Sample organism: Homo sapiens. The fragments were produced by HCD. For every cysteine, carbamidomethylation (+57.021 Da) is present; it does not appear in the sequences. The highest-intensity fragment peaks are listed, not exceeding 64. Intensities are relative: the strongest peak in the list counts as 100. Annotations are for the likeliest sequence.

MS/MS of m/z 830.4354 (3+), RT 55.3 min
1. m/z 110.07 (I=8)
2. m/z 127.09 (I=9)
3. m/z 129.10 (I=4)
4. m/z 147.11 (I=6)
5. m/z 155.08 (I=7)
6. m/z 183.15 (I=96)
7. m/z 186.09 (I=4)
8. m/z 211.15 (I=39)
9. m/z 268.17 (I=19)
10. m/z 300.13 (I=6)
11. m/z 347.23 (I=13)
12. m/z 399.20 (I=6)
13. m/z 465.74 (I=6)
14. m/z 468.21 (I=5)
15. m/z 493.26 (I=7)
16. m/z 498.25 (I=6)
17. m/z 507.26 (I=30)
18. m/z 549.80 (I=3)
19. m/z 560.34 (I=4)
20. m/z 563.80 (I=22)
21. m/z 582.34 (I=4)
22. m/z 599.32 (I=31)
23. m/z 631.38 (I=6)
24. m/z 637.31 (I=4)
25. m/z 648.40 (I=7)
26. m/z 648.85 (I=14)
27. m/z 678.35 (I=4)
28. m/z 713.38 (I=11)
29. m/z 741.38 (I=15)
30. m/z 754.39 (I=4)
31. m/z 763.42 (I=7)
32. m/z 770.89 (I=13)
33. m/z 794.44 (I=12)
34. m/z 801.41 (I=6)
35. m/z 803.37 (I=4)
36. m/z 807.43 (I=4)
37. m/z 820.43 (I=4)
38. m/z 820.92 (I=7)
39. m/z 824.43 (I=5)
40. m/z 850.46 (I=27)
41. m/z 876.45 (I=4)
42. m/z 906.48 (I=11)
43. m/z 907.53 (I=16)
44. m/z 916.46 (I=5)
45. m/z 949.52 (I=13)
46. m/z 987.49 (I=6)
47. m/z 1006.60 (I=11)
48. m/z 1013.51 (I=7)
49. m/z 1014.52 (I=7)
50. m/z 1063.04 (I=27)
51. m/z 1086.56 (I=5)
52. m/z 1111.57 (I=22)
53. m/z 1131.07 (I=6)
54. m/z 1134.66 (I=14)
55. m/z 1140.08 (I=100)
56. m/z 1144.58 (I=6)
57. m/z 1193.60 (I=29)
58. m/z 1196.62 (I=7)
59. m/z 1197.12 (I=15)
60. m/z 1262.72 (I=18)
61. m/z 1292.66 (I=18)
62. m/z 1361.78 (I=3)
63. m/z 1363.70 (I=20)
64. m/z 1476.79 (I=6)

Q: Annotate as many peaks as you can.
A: 147.11: y1; 347.23: y3; 648.40: y6; 763.42: y7; 850.46: y8; 949.52: y9; 1193.60: y11; 1292.66: y12; 1363.70: y13; 1476.79: y14; 807.43: y15++; 906.48: y17++; 1014.52: y19++; 1063.04: y20++; 1111.57: y21++; 741.38: y21+++; 1140.08: y22++; 1196.62: y23++; 211.15: b2; 268.17: b3; 678.35: b7; 876.45: b9; 1013.51: b10; 507.26: b10++; 563.80: b11++; 599.32: b12++; 648.85: b13++; 713.38: b14++; 770.89: b15++; 820.43: b16++; 129.10: y1-H2O; 1131.07: y22-H2O++; 498.25: b10-H2O++; 183.15: a2; 824.43: precursor-H2O+++; 127.09: int. GP-CO; 155.08: int. GP; 110.07: immonium H; 820.92: b16++ iso1; 1197.12: y23++ iso1

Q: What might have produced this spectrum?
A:
- PIGPPSEPTHLAVEDVSDTTVSLK	99%